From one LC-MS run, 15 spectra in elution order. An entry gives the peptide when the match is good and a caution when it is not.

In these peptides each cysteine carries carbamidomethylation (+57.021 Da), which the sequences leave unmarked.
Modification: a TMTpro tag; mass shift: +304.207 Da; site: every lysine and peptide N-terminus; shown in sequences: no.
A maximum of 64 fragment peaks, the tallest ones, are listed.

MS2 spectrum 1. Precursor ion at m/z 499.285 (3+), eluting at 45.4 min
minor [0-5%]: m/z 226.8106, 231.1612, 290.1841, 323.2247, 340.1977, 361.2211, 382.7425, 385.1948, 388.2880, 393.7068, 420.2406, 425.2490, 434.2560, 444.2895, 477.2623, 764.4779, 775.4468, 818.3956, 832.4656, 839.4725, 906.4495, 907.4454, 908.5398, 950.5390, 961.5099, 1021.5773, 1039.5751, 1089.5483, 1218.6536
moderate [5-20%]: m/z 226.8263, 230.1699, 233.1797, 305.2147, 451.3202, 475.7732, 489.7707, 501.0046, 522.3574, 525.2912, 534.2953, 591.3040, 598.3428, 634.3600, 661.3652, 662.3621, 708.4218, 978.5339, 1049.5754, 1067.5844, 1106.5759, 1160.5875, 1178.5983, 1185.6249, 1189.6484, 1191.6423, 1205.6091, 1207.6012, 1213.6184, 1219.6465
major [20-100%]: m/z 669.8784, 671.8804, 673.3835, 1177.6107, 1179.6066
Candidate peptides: unknown

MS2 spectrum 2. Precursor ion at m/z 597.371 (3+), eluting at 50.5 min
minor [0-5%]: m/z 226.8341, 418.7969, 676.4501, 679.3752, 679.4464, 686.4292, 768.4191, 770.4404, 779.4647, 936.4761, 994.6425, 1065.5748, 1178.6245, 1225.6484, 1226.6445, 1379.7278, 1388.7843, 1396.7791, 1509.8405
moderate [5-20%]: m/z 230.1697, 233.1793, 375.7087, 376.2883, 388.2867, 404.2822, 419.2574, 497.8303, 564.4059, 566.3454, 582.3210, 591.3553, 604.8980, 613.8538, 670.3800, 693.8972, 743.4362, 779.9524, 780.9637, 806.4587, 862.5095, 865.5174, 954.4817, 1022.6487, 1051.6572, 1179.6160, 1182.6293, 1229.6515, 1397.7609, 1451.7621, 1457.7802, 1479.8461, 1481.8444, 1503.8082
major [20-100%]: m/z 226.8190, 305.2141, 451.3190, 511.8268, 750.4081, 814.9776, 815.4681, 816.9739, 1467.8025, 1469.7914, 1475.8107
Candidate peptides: {"NYPKDIK": "90%"}
Formula: C64[13C]21H139N13[15N]6O21
Share of listed intensity explained: 12%
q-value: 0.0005
Explained peaks:
305.2141  tag ion
419.2574  b1+
451.3190  y1+
564.4059  y2+
582.3210  b2+
604.8980  y5++
613.8538  b5++
679.3752  b3+
686.4292  y6++

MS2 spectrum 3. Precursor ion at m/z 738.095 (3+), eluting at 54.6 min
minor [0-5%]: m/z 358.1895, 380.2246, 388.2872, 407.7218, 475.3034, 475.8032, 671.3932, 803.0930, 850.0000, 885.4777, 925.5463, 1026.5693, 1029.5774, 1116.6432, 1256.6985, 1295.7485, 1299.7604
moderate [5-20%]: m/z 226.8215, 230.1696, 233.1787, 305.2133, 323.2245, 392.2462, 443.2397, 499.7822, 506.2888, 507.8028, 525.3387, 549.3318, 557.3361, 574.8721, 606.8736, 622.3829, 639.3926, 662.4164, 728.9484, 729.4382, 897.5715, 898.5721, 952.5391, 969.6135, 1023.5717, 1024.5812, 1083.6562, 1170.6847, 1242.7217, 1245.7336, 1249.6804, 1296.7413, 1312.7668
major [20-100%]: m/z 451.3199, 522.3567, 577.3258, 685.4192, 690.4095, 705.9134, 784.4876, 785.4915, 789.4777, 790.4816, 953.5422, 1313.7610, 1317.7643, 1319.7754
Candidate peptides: {"DTGHVAIITQLHGNK": "90%"}
Formula: C85[13C]14H164N24[15N]4O28
Share of listed intensity explained: 9%
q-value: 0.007
Explained peaks:
305.2133  tag ion
358.1895  b4++
380.2246  y4++
392.2462  a1+
407.7218  b5++
443.2397  b6++
451.3199  y1+
499.7822  b7++
622.3829  y3+
885.4777  b6+
Likely interfering peptide: SNAIVYAK, charge 2, m/z 737.45; its peaks: b2+ 506.2888, y2+ 522.3567, b3+ 577.3258, y3+ 685.4192, b4+ 690.4095, y4+ 784.4876, b5+ 789.4777, y5+ 897.5715, b6+ 952.5391, b7+ 1023.5717

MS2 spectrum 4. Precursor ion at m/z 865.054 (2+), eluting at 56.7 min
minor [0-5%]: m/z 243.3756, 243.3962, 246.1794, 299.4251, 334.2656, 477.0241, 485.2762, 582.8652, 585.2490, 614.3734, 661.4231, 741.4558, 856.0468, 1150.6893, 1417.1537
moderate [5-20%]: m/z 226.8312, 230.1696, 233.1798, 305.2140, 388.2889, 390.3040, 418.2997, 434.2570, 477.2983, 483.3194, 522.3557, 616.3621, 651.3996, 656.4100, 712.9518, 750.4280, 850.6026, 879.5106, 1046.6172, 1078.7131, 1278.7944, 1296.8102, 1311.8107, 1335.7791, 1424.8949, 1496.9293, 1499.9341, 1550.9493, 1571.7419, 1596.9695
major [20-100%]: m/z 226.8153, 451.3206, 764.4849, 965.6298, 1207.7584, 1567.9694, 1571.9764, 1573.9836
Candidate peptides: {"IKDIEAK": "90%", "LKDLEAK": "10%"}
The I/L forms fit the peaks equally well.
Formula: C60[13C]21H140N12[15N]6O21
Share of listed intensity explained: 35%
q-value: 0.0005
Explained peaks (best match):
305.2140  tag ion
390.3040  a1+
418.2997  b1+
451.3206  y1+
522.3557  y2+
651.3996  y3+
656.4100  y6++
661.4231  int KDI
764.4849  y4+
850.6026  b2+
856.0468  p-H2O++
879.5106  y5+
965.6298  b3+
1078.7131  b4+
1207.7584  b5+
1278.7944  b6+
1311.8107  y6+

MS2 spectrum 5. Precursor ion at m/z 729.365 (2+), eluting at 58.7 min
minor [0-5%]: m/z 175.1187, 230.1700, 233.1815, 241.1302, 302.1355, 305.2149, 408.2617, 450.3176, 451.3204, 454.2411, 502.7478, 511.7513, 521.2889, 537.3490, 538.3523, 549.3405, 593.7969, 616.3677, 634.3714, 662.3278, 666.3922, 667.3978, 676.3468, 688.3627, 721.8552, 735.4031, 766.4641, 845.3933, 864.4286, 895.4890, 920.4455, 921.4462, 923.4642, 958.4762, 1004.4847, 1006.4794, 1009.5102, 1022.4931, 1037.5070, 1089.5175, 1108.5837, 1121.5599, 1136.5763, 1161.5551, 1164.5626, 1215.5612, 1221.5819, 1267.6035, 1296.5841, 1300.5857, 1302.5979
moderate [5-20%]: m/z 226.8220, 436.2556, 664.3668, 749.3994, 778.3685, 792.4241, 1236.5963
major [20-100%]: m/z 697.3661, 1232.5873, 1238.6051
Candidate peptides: {"MLDAGMNVM[+15.9949]R": "90%"}
Formula: C53[13C]7H105N15[15N]2O18S3
Share of listed intensity explained: 47%
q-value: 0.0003
Explained peaks:
175.1187  y1+
305.2149  tag ion
408.2617  a1+
436.2556  b1+
549.3405  b2+
664.3668  b3+
697.3661  p-CH4SO++
735.4031  b4+
792.4241  b5+
845.3933  y8-CH4SO+
923.4642  b6+
958.4762  y9-CH4SO+
1009.5102  a7+
1037.5070  b7+
1108.5837  a8+
1136.5763  b8+

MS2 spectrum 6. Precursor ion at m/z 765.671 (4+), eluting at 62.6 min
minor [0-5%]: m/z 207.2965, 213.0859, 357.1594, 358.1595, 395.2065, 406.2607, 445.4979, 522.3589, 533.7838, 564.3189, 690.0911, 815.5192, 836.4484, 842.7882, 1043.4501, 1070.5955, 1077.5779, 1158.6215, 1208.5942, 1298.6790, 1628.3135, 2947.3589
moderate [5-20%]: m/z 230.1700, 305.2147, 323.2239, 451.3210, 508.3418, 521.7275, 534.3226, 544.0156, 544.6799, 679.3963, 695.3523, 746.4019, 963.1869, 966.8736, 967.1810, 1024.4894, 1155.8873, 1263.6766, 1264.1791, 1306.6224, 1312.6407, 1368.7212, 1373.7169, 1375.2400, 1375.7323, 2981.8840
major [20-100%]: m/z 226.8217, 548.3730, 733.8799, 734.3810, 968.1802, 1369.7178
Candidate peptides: {"TQPDYDYQDGKSILKGYR": "90%"}
Formula: C119[13C]21H218N28[15N]6O41
Share of listed intensity explained: 16%
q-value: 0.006
Explained peaks:
305.2147  tag ion
395.2065  y3+
406.2607  b1+
534.3226  b2+
544.0156  y9+++
679.3963  y12+++
746.4019  b4+
815.5192  y9++
842.7882  y16+++
1024.4894  b6+
1263.6766  y16++
1264.1791  y16++ M+1

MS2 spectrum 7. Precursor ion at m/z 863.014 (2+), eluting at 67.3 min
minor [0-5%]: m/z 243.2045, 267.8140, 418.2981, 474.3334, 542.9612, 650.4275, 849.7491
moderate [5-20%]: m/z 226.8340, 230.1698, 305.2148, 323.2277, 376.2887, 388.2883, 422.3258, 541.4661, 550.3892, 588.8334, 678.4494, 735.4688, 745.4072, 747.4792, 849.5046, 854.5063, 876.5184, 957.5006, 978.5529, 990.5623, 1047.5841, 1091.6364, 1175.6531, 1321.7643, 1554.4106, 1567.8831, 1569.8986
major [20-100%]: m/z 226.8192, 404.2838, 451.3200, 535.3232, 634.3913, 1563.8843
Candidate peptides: {"VMVLENGQVK": "99%"}
Formula: C64[13C]14H135N15[15N]4O21S
Share of listed intensity explained: 52%
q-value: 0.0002
Explained peaks:
305.2148  tag ion
376.2887  a1+
404.2838  b1+
451.3200  y1+
535.3232  b2+
550.3892  y2+
634.3913  b3+
678.4494  y3+
735.4688  y4+
747.4792  b4+
849.5046  y5+
854.5063  p-NH3++
876.5184  b5+
978.5529  y6+
990.5623  b6+
1047.5841  b7+
1091.6364  y7+
1175.6531  b8+

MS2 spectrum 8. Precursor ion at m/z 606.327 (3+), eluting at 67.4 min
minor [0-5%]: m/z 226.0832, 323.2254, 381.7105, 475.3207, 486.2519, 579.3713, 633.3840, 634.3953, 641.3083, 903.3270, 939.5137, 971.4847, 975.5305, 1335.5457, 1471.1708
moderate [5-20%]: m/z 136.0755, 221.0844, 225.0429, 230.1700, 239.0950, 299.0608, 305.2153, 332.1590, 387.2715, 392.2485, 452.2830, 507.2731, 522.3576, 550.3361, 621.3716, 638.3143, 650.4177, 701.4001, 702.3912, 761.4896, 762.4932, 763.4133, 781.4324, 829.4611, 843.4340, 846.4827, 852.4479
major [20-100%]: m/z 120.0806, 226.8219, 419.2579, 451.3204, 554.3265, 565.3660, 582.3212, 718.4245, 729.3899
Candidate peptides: {"NYFNQQPAYVLR": "99%"}
Formula: C78[13C]7H126N20[15N]2O22
Share of listed intensity explained: 51%
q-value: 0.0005
Explained peaks:
120.0806  Imm-F
136.0755  Imm-Y
305.2153  tag ion
332.1590  int PAY
387.2715  y3+
419.2579  b1+
550.3361  y4+
554.3265  a2+
582.3212  b2+
621.3716  y5+
701.4001  a3+
718.4245  y6+
729.3899  b3+
829.4611  y7-NH3+
843.4340  b4+
846.4827  y7+
971.4847  b5+

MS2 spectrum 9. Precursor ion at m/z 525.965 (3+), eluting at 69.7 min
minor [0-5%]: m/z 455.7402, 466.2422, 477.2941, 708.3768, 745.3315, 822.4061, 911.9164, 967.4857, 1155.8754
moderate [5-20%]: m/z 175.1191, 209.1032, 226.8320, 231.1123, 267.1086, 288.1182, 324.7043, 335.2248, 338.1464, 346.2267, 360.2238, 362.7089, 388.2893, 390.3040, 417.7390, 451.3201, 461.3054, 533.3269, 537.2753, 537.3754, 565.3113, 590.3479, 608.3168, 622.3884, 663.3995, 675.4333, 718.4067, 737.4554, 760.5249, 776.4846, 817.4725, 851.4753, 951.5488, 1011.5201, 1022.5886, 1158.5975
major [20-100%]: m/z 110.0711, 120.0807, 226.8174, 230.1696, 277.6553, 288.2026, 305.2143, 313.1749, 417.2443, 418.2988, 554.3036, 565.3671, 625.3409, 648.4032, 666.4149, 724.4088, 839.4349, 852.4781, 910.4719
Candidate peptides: {"LFTADVAHELR": "99%"}
Formula: C65[13C]7H115N17[15N]2O20
Share of listed intensity explained: 79%
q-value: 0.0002
Explained peaks:
110.0711  Imm-H
120.0807  Imm-F
175.1191  y1+
209.1032  int AH
267.1086  int HE
277.6553  y4++
288.1182  int TAD
288.2026  y2+
305.2143  tag ion
313.1749  y5++
338.1464  int AHE
362.7089  y6++
390.3040  a1+
417.2443  y3+
418.2988  b1+
455.7402  y8++
537.2753  y4-NH3+
537.3754  a2+
554.3036  y4+
565.3671  b2+
608.3168  y5-NH3+
625.3409  y5+
648.4032  b3-H2O+
666.4149  b3+
724.4088  y6+
737.4554  b4+
822.4061  y7-NH3+
839.4349  y7+
852.4781  b5+
910.4719  y8+
951.5488  b6+
1011.5201  y9+
1022.5886  b7+
1158.5975  y10+

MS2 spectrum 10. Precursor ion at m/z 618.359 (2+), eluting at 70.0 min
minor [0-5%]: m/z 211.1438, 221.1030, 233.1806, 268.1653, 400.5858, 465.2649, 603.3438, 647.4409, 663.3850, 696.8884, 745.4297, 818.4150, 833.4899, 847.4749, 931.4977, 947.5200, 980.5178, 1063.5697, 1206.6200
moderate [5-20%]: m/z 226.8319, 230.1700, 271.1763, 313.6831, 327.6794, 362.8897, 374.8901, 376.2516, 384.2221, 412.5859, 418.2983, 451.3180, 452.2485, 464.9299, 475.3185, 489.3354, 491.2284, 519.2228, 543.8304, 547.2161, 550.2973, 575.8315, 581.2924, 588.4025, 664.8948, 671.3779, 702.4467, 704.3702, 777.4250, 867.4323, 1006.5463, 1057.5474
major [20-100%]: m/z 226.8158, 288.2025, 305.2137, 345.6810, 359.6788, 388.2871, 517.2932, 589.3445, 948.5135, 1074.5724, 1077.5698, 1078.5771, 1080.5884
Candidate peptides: {"LGINMDIR": "70%"}
Explained peaks:
271.1763  y2-NH3+
288.2025  y2+
305.2137  tag ion
418.2983  b1+
475.3185  b2+
588.4025  b3+
702.4467  b4+
818.4150  y7+
833.4899  b5+
948.5135  b6+

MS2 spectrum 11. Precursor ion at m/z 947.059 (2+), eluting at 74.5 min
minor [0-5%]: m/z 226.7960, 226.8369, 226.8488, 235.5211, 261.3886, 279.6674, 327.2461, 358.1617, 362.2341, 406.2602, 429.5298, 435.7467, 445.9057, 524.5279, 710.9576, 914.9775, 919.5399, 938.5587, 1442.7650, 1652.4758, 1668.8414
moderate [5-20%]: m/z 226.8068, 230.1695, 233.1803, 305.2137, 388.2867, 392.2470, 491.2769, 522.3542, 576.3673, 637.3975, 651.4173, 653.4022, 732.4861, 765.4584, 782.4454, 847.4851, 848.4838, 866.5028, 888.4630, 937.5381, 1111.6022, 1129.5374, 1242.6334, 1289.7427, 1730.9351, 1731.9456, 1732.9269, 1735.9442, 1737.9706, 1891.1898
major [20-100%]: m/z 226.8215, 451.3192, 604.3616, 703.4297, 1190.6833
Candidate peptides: {"GEIVPGVATQWK": "99%"}
Formula: C75[13C]14H143N17[15N]4O23
Share of listed intensity explained: 41%
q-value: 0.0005
Explained peaks:
305.2137  tag ion
362.2341  b1+
451.3192  y1+
491.2769  b2+
576.3673  a3+
604.3616  b3+
637.3975  y2+
703.4297  b4+
765.4584  y3+
866.5028  y4+
937.5381  y5+
1190.6833  y8+
1289.7427  y9+

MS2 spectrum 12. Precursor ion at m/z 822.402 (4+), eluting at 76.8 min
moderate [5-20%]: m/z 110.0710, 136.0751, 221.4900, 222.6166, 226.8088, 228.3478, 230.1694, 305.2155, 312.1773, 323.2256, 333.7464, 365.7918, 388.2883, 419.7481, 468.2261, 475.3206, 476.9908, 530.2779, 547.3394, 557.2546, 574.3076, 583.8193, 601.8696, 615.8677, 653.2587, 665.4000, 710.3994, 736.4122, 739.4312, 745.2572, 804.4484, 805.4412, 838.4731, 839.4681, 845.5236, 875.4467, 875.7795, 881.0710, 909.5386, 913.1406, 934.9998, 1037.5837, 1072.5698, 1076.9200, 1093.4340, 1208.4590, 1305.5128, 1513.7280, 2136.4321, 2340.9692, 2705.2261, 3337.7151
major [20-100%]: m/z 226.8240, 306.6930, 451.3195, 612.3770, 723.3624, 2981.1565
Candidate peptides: {"GLHIPAVTHVFNYDLPDDCEDYVHR": "90%"}
Formula: C141[13C]7H217N37[15N]2O44S
Share of listed intensity explained: 30%
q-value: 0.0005
Explained peaks:
110.0710  Imm-H
136.0751  Imm-Y
305.2155  tag ion
306.6930  b3++
312.1773  y2+
475.3206  b2+
547.3394  b8++
574.3076  y4+
612.3770  b3+
615.8677  b9++
653.2587  y10++
665.4000  b10++
934.9998  b14++
1093.4340  y8+
1208.4590  y9+
1305.5128  y10+

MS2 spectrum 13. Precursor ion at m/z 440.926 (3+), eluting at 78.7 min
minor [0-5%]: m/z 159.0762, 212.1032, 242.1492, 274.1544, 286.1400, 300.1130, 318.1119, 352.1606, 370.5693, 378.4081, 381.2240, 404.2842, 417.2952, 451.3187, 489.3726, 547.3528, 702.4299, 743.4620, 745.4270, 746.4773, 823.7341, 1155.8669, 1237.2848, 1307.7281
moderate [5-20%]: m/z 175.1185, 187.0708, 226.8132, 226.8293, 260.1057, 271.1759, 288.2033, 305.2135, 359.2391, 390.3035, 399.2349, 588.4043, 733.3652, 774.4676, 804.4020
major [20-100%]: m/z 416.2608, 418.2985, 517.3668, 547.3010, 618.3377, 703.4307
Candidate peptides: {"IVADAMGALR": "99%"}
Formula: C51[13C]7H102N14[15N]2O16S
Share of listed intensity explained: 89%
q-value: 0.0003
Explained peaks:
159.0762  int AD-CO
175.1185  y1+
187.0708  int AD
242.1492  int GAL
260.1057  int AMG
271.1759  y2-NH3+
274.1544  y5++
286.1400  int VAD
288.2033  y2+
305.2135  tag ion
318.1119  int DAM
359.2391  y3+
390.3035  a1+
399.2349  y4-NH3+
416.2608  y4+
418.2985  b1+
489.3726  a2+
517.3668  b2+
547.3010  y5+
588.4043  b3+
618.3377  y6+
703.4307  b4+
733.3652  y7+
746.4773  a5+
774.4676  b5+
804.4020  y8+

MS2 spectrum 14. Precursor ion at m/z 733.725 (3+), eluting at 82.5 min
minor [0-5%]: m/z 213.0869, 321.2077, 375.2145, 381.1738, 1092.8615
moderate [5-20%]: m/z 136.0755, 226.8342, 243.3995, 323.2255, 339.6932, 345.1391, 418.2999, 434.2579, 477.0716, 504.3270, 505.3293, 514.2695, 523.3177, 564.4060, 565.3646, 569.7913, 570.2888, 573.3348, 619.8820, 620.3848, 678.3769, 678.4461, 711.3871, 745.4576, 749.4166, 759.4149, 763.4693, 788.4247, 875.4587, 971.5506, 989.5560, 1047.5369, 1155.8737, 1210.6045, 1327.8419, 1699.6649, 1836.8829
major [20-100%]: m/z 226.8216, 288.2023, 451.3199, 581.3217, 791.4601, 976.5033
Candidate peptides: {"EFPLPTYATSGSAGLDLR": "99%"}
Formula: C93[13C]7H156N22[15N]2O31
Share of listed intensity explained: 44%
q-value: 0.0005
Explained peaks:
136.0755  Imm-Y
288.2023  y2+
434.2579  b1+
573.3348  y5+
581.3217  b2+
678.3769  b3+
763.4693  a4+
788.4247  y8+
791.4601  b4+
875.4587  y9+
971.5506  b6-H2O+
976.5033  y10+
989.5560  b6+
1047.5369  y11+
1210.6045  y12+

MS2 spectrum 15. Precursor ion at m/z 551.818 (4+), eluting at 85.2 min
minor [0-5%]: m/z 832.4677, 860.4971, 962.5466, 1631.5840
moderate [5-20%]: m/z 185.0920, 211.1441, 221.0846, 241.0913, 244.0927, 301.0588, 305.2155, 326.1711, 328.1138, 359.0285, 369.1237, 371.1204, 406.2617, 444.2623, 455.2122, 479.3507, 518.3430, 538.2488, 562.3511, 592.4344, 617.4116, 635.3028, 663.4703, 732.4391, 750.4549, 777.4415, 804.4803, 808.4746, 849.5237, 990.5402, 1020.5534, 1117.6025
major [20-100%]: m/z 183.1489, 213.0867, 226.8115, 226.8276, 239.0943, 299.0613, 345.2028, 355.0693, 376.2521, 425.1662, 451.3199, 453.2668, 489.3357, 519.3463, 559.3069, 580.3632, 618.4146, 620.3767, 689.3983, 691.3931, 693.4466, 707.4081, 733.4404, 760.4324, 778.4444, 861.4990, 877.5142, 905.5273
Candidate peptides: {"ALMSAVPIPDPDLEK": "99%"}
Formula: C87[13C]14H168N18[15N]4O29S
Share of listed intensity explained: 57%
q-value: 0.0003
Explained peaks:
183.1489  int PI-CO
185.0920  int PD-CO
211.1441  int PI
213.0867  int PD
305.2155  tag ion
326.1711  int IPD
328.1138  int DPD
376.2521  b1+
425.1662  int PDPD
444.2623  y5-H2O++
451.3199  y1+
453.2668  y5++
455.2122  int PDLE
489.3357  b2+
538.2488  int PDPDL
559.3069  y7++
562.3511  y2-H2O+
580.3632  y2+
620.3767  b3+
635.3028  int PIPDPD
689.3983  b4-H2O+
693.4466  y3+
707.4081  b4+
750.4549  a5+
760.4324  b5-H2O+
778.4444  b5+
808.4746  y4+
849.5237  a6+
877.5142  b6+
905.5273  y5+
1020.5534  y6+
1117.6025  y7+

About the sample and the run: Proteins were cut into peptides with trypsin. Instrument: Orbitrap Fusion Lumos.